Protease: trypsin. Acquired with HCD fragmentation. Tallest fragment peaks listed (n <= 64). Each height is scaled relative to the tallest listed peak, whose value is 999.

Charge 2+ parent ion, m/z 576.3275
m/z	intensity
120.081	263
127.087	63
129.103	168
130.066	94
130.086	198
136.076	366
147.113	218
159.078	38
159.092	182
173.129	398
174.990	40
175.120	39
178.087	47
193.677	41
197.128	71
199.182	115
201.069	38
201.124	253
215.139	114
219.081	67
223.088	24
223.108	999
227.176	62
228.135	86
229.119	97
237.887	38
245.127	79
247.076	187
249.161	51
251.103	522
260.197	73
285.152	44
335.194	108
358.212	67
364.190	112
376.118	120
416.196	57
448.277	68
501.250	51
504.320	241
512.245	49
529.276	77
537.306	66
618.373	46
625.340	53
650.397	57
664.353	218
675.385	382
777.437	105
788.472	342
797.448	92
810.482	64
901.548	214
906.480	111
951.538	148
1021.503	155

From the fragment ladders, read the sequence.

The neutral mass of the precursor (m/z 576.3275, 2+) is 1150.640 Da.

For the y series, read from the C-terminus and start from water plus a proton (19.018):
y1 147.113: +128.095 = K
y2 260.197: +113.084 = L/I
y4 504.320: +244.123 = a gap that could be F + P, or L/I + M
y5 618.373: +114.053 = N
y6 675.385: +57.012 = G
y7 788.472: +113.087 = L/I
y8 901.548: +113.076 = L/I
From the last y ion to the whole peptide (MH+): 250.10 = a gap that could be S + Y

From the N-terminus, the b series, with one proton (1.007) as its origin:
b2 251.103: +250.096 = a gap that could be S + Y
b3 364.190: +113.087 = L/I

Result: (250.096 Da)LLGN(244.123 Da)LK, incomplete where a mass is shown. L stands for leucine or isoleucine, which have the same mass.

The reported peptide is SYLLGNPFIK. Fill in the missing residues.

SY accounts for the 250.096 gap (calc. 250.095).
PF accounts for the 244.123 gap (calc. 244.121).
Whole peptide: calculated 1150.639 Da, measured 1150.640.

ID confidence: almost certain
Explained peaks: y(1) 147.113; y(2) 260.197; y(4) 504.320; y(5) 618.373; y(6) 675.385; y(7) 788.472; y(8) 901.548; b(2) 251.103; b(3) 364.190; y(1)-H2O 129.103; y(1)-NH3 130.086; a(2) 223.108; internal LL-CO 199.182; internal LL 227.176; internal PF 245.127; internal PFI 358.212; internal GNPF 416.196; immonium F 120.081; immonium Y 136.076